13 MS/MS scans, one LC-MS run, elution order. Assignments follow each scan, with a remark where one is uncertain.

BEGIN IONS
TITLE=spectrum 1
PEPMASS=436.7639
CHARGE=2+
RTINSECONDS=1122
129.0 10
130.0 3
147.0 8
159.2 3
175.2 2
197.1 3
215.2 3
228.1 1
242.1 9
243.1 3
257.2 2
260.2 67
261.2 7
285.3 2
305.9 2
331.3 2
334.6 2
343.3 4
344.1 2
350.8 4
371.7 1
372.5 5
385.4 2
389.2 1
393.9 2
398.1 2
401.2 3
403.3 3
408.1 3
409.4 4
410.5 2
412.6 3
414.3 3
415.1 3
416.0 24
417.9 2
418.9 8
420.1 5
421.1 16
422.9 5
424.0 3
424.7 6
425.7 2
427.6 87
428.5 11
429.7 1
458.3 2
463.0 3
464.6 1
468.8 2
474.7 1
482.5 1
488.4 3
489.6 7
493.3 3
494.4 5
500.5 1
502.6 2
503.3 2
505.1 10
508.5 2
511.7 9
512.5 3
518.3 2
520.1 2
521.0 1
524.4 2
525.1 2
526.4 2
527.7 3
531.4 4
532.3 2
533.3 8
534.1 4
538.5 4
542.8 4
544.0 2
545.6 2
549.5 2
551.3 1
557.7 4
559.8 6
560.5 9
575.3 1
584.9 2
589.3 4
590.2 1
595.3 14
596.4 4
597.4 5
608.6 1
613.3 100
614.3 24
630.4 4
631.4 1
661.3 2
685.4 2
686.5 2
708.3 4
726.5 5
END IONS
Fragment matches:
y1+: 147.0
y2+: 260.2
y5+: 630.4
b5+: 613.3
y1-H2O+: 129.0
y2-H2O+: 242.1
b5-H2O+: 595.3
a2+: 215.2
a3+: 343.3
precursor-H2O++: 427.6
b5+ 13C: 614.3
y5+ 13C: 631.4
Call: KNQIEIK
How sure: about even
Could also be: EIVRDIK (less likely)

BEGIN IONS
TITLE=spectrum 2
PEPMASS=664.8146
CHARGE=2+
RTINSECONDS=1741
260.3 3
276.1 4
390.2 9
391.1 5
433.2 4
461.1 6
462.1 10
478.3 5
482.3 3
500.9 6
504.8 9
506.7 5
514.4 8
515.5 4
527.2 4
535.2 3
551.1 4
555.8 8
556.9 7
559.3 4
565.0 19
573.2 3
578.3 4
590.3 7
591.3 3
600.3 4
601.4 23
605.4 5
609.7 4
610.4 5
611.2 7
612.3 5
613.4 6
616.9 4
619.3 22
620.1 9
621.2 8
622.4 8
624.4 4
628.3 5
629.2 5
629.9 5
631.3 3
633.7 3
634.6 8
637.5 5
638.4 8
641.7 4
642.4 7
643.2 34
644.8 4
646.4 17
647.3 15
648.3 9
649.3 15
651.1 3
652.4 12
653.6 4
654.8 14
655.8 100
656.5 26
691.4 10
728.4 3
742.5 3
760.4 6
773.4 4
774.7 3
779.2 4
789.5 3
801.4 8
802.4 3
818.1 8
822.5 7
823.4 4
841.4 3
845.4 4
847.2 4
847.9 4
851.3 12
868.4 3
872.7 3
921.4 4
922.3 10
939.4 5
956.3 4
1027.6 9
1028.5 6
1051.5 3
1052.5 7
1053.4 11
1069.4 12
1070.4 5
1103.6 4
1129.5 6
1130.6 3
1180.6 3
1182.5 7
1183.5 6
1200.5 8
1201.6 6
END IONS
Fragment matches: no assignments
Call: unknown

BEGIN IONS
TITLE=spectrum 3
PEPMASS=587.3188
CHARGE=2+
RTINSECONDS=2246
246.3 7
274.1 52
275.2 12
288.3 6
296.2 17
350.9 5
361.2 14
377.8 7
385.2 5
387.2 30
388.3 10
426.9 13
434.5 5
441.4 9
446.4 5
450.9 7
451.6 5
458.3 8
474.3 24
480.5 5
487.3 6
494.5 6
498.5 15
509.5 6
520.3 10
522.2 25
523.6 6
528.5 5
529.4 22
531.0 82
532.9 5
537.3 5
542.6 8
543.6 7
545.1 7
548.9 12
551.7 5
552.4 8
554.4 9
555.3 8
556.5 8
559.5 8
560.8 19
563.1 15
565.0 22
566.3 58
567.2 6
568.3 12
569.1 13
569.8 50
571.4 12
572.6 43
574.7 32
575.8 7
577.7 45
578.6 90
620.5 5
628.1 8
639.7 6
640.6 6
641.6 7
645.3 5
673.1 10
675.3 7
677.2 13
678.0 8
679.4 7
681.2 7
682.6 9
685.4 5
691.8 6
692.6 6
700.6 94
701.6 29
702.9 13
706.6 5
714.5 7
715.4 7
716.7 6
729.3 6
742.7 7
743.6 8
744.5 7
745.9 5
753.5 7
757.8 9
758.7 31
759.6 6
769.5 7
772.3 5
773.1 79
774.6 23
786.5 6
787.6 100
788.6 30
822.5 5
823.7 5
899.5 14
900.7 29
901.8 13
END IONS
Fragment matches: no assignments
Call: unknown

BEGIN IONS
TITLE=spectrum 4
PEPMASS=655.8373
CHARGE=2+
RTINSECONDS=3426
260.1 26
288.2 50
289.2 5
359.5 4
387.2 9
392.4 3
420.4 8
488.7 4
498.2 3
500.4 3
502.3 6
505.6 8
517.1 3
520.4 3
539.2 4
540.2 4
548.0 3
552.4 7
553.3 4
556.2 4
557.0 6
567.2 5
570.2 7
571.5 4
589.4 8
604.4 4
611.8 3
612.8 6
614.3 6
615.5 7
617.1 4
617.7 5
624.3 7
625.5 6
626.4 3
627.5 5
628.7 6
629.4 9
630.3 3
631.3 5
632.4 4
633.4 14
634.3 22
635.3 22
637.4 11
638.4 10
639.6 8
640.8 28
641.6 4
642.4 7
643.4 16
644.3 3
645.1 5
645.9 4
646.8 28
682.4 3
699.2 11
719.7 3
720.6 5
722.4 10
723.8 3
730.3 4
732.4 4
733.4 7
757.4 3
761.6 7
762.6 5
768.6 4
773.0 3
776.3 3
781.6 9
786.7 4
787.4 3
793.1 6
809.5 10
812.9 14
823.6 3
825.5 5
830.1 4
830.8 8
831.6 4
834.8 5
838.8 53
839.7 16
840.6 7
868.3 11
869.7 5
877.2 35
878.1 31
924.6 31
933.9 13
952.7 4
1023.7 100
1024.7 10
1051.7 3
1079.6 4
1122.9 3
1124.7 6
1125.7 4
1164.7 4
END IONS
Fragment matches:
y6+: 722.4
y7+: 809.5
y8+: 924.6
y9+: 1023.7
b2+: 288.2
b3+: 387.2
b4+: 502.3
b5+: 589.4
b10+: 1164.7
y5-H2O+: 633.4
y5-NH3+: 634.3
b6-H2O+: 642.4
a2+ or y2+: 260.1
precursor-H2O++: 646.8
y9+ 13C: 1024.7
Call: [Carbamidomethyl]-MVVDSAYEVIK
How sure: about even
Could also be: M[Carbamidomethyl]VVDSAYEVIK (less likely)

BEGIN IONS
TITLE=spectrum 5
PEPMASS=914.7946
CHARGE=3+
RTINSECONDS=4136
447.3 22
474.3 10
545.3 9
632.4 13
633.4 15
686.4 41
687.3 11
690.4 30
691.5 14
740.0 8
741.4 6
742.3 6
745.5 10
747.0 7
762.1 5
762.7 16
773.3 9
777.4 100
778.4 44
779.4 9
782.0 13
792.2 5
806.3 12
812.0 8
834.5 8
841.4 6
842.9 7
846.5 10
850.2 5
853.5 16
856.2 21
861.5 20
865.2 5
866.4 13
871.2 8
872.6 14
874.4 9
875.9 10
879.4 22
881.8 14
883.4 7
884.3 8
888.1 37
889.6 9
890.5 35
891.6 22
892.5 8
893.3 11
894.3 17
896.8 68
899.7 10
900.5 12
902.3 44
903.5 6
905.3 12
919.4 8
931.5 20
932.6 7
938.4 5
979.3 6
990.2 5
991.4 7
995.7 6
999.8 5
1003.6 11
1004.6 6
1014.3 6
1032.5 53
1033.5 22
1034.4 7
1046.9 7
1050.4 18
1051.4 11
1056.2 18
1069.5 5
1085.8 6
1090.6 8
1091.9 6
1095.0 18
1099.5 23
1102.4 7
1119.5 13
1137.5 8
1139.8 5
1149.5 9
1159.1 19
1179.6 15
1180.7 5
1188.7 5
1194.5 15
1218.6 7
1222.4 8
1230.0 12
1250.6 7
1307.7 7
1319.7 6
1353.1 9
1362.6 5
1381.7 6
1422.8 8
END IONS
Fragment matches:
y4+: 474.3
y9+: 1032.5
y10+: 1119.5
y12+: 1319.7
y14++: 777.4
y16++: 894.3
y18++: 999.8
y19++: 1056.2
y21++: 1149.5
b6+: 632.4
b7+: 745.5
b14++: 762.1
b16++: 856.2
b9-NH3+: 938.4
y5+ or b5+: 545.3
b20-H2O++ or y20-H2O++: 1090.6
y20++ or b20++: 1099.5
y9+ 13C: 1033.5
Call: TEKSVSLPIFSSFVTSQ[Deamidated]DENAVSLR
How sure: more likely than not
Could also be: TEKSVSLPIFSSFVTSQDEN[Deamidated]AVSLR (less likely); EIFIQNDC[Carbamidomethyl]DTFENLLISKGTEKK (less likely)

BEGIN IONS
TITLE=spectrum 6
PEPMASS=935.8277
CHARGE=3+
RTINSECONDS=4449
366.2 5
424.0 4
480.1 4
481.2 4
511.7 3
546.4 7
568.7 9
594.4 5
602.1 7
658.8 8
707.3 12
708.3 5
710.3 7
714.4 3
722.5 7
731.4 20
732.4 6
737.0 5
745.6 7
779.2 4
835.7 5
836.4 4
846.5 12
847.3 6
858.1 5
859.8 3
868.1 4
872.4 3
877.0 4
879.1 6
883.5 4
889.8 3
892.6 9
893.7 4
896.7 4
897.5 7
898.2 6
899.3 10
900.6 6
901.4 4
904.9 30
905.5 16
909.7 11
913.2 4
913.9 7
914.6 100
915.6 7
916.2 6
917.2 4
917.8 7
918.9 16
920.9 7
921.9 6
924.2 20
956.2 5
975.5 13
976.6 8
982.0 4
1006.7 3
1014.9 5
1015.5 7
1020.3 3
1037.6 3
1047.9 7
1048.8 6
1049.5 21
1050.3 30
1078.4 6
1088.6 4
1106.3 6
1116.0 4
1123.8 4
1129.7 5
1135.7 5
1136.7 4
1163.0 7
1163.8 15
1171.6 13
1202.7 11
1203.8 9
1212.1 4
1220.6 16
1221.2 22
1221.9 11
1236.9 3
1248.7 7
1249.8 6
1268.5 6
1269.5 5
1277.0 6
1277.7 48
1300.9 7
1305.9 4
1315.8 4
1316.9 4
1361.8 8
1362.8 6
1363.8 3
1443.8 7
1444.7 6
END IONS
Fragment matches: no assignments
Call: no peptide assigned

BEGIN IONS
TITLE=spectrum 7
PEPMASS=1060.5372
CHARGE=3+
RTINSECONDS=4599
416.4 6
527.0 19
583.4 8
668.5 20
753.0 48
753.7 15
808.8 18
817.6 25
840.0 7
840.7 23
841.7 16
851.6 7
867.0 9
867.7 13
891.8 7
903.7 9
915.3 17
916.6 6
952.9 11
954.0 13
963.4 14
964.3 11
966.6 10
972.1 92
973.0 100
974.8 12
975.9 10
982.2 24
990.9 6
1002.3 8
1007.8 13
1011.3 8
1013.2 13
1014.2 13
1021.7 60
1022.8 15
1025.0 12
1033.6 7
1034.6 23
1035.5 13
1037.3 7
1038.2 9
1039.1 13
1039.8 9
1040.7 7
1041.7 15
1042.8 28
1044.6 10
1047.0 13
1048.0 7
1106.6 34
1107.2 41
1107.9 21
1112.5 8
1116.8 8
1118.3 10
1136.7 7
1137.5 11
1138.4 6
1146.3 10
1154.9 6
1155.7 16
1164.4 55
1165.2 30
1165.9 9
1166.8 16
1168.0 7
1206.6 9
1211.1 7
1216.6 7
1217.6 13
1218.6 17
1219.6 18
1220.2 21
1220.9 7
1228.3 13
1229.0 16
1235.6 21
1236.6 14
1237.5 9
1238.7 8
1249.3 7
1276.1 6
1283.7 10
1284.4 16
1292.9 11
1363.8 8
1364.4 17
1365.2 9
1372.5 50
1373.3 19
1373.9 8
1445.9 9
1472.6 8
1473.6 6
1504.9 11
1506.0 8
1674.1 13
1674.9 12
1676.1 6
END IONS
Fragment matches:
y10+: 1164.4
y14+: 1504.9
b23++: 1165.9
b9-NH3+: 915.3
b14++ or y14++: 753.0
y10+ 13C: 1165.2
y14+ 13C: 1506.0
Call: VGEKSAC[Carbamidomethyl]SLESNLEGLAGVLEADLPNYKSK as its M+1 isotope
How sure: about even

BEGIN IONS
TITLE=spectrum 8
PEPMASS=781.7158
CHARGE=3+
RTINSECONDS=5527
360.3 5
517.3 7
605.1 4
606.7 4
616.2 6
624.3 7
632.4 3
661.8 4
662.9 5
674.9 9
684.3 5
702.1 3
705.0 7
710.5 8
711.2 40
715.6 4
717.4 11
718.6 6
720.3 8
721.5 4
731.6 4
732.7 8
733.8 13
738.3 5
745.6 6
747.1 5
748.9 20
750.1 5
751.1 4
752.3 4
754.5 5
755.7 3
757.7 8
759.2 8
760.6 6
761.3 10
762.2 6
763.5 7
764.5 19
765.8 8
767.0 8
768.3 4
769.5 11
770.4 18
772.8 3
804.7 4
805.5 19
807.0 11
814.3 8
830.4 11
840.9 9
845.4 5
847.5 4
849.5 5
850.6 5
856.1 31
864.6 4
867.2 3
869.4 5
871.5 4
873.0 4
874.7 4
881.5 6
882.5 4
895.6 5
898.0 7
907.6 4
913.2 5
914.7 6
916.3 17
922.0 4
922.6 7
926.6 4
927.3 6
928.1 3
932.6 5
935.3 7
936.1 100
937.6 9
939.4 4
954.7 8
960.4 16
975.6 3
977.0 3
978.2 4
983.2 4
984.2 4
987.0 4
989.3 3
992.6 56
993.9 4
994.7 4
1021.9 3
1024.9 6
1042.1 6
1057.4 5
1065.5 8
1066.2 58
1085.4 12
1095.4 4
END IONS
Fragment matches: no assignments
Call: unknown

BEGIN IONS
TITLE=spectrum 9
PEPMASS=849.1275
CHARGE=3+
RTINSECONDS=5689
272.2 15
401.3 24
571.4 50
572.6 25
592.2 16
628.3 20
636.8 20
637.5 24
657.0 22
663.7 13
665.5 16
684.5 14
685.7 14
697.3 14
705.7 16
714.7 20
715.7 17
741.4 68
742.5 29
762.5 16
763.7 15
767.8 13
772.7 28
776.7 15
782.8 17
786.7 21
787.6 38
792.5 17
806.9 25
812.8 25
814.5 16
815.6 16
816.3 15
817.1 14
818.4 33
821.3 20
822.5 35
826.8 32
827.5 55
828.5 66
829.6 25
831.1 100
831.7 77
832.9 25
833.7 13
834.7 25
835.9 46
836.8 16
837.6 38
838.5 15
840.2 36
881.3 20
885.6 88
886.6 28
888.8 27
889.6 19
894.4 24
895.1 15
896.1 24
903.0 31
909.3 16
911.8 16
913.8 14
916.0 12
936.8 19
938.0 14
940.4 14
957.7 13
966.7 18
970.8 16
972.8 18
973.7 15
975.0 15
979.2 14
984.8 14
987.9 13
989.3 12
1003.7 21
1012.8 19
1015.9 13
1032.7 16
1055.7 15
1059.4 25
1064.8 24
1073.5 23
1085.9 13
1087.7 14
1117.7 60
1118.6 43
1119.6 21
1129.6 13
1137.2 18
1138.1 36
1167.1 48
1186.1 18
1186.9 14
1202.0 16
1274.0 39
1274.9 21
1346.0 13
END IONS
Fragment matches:
y3+: 401.3
y5+: 571.4
y6+: 684.5
y7+: 741.4
y8+: 888.8
y10+: 1117.7
y12+: 1274.0
y15++: 787.6
y16++: 831.1
y18++: 916.0
y19++: 966.7
b9+: 885.6
b11+: 1087.7
b13++: 636.8
b14++: 665.5
b16++: 772.7
b18++: 903.0
b20++: 987.9
b23++: 1129.6
y7+ 13C: 742.5
b9+ 13C: 886.6
y8+ 13C: 889.6
y10+ 13C: 1118.6
y12+ 13C: 1274.9
Call: TGVKDLTAVSN[Deamidated]NAGVDNFGLGLLLR
How sure: more likely than not
Could also be: TGVKDLTAVSNN[Deamidated]AGVDNFGLGLLLR (less likely); TGVKDLTAVSNNAGVDN[Deamidated]FGLGLLLR (less likely)

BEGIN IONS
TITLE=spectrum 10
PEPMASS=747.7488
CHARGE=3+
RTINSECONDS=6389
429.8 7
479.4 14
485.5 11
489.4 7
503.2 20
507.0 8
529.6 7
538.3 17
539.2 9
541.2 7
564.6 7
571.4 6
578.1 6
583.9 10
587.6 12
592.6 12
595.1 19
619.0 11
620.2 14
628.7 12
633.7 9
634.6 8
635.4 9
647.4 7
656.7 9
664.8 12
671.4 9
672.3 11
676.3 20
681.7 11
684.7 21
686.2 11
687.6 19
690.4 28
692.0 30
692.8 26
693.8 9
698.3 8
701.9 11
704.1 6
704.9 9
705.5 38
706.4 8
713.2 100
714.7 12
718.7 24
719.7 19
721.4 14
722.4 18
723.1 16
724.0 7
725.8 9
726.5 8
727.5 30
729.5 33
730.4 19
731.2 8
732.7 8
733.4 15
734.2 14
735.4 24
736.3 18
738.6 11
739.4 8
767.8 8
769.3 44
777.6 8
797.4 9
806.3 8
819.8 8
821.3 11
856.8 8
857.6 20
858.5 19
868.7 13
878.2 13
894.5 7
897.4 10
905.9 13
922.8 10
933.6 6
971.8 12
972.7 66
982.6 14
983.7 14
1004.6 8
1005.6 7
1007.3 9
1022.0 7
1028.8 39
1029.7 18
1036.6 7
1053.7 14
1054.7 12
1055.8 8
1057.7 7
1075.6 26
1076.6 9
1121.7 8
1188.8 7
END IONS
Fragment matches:
y4+: 479.4
y5+: 592.6
y6+: 705.5
y7+: 868.7
y8+: 982.6
y9+: 1053.7
y10++: 583.9
y18++: 1028.8
b7+: 857.6
b8+: 1004.6
b9+: 1075.6
b9++: 538.3
b10+: 1188.8
b10++: 595.1
b13++: 769.3
y9-NH3+: 1036.6
b12++ or y6-H2O+: 687.6
y6+ 13C: 706.4
y9+ 13C: 1054.7
b9+ 13C: 1076.6
Call: K[Carbamidomethyl]LDQDTVFALANYILFKGK
How sure: about even
Could also be: [Carbamidomethyl]-KLDQDTVFALANYILFKGK (less likely)

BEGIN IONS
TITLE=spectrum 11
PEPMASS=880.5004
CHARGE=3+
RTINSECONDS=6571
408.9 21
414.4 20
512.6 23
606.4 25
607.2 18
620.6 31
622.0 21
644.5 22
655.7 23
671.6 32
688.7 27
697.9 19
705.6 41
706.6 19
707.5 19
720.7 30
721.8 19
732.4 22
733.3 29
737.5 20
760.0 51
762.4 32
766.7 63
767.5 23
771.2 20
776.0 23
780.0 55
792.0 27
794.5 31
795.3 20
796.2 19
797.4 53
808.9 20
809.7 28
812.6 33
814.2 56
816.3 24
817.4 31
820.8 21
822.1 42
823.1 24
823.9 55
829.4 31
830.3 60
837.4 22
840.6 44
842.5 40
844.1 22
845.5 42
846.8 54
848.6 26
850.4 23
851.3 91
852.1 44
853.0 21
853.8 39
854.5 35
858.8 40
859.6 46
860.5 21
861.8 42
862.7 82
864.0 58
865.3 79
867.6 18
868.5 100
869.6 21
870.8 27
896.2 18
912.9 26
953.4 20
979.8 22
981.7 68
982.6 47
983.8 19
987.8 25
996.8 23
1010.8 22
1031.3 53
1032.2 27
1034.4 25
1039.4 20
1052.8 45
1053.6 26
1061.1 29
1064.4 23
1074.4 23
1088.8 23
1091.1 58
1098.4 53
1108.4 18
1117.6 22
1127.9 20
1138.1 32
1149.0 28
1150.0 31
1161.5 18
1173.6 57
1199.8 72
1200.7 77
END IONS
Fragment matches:
y6+: 797.4
y7+: 868.5
y8+: 981.7
y9+: 1052.8
y10+: 1199.8
y14++: 822.1
y18++: 1064.4
b5+: 512.6
b9+: 996.8
b11++: 620.6
b13++: 720.7
b21++: 1173.6
y7+ 13C: 869.6
y8+ 13C: 982.6
y9+ 13C: 1053.6
Call: IVEAVKKLDQDTVFALANYILFK as its M+1 isotope
How sure: more likely than not
Could also be: IVEAVKKLDQ[Deamidated]DTVFALANYILFK (less likely)

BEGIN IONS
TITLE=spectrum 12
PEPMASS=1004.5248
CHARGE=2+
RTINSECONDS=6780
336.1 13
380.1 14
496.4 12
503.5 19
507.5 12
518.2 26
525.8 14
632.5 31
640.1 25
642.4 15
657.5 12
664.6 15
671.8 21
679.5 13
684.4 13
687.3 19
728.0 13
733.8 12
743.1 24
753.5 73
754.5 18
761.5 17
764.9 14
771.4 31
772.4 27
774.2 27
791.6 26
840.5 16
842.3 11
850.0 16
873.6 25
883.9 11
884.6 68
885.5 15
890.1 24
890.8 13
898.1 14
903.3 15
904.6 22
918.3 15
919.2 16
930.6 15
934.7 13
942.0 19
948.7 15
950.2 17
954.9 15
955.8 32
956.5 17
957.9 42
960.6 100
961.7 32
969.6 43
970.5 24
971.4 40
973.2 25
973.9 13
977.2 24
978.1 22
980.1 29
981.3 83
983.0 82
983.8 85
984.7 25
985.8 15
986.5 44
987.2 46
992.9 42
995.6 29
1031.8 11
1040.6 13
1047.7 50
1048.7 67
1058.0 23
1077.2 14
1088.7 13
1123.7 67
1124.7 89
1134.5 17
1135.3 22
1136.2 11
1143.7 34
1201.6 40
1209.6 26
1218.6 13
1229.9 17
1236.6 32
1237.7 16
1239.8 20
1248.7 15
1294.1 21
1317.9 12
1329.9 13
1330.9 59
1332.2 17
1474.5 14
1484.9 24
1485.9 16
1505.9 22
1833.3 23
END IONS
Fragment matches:
y4+: 503.5
y5+: 632.5
y7+: 873.6
y8+: 960.6
y9+: 1123.7
y10+: 1236.6
y15++: 890.1
b9+: 1048.7
b11+: 1248.7
b13+: 1505.9
precursor-H2O++: 995.6
y8+ 13C: 961.7
y10+ 13C: 1237.7
Call: [Carbamyl]-SVTLQTVLYSLQEEQAR
How sure: highly likely
Stretches of unproven order: S1-V2, T3-V7, E14-R17

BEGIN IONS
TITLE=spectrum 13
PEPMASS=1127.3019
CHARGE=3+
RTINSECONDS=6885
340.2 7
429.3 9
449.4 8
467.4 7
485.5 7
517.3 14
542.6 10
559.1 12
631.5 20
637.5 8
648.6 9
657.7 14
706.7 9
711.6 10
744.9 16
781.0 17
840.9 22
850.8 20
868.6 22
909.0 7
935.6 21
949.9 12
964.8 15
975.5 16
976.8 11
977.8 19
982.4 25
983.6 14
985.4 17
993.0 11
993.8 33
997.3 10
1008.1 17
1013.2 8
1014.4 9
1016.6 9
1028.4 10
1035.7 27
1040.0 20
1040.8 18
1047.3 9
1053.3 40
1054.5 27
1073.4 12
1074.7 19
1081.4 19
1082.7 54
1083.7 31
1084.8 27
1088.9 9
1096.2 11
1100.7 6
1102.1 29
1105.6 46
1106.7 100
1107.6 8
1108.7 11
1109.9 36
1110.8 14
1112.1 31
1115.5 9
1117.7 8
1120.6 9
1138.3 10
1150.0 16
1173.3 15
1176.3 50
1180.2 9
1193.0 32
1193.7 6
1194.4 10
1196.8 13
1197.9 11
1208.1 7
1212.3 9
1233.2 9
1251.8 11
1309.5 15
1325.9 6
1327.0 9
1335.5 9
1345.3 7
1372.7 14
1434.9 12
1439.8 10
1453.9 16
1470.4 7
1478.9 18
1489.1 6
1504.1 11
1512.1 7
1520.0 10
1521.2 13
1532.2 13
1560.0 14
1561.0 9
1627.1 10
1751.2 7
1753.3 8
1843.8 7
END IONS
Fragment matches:
y5+: 631.5
y7++: 429.3
y9+: 1082.7
y10+: 1196.8
y12+: 1453.9
y17++: 997.3
y18++: 1053.3
y21++: 1194.4
y27++: 1520.0
b6+: 711.6
b10+: 1105.6
y4-H2O+: 485.5
b9-NH3+: 975.5
b24-H2O++: 1309.5
y9+ 13C: 1083.7
Call: QVIQQNPALLPALLQQLGQENPQLLQQISR as its M+1 isotope
How sure: less likely
Could also be: QVIQQNPALLPALLQQ[Deamidated]LGQENPQLLQQISR (less likely); QVIQQNPALLPALLQ[Deamidated]QLGQENPQLLQQISR (less likely); QVIQQN[Deamidated]PALLPALLQQLGQENPQLLQQISR (less likely)

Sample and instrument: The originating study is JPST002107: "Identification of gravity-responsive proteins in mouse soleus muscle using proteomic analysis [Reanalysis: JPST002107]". The sample is from Mus musculus. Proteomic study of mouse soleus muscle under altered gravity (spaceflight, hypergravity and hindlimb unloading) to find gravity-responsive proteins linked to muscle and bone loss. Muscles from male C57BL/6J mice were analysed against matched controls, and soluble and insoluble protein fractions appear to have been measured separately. The proteins had been digested by trypsin. Acquired on LTQ Orbitrap Elite with CID. Low-resolution MS/MS; allow 0.5 m/z on fragment masses.